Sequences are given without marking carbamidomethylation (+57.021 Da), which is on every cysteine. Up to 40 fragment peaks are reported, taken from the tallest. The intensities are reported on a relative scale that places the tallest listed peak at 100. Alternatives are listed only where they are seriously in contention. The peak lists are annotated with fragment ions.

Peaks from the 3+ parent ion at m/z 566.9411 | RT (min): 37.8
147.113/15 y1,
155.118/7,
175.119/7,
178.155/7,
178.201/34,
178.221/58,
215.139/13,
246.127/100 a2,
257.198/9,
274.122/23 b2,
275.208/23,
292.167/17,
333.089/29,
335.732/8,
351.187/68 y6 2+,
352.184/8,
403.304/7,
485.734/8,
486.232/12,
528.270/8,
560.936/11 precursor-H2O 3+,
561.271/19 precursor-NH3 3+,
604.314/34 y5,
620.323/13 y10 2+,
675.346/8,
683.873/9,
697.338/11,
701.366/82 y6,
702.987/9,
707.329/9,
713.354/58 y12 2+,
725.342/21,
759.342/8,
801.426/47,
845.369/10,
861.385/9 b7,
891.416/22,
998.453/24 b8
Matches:
- CLGEKWSHPPSCIK, 0.90
Modifications: only the fixed ones; Chemical formula: C74H115N21O21S2; Mass error: -0.2 ppm; Cleavages seen: 6 of 13; Precursor neutral mass: 1697.801 Da

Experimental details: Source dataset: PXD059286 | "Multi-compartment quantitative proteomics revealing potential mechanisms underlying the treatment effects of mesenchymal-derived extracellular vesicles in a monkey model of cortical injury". Origin (species): Macaca mulatta. Digestion of the proteins employed trypsin. Fragmentation by HCD; spectra measured on Orbitrap Fusion Lumos.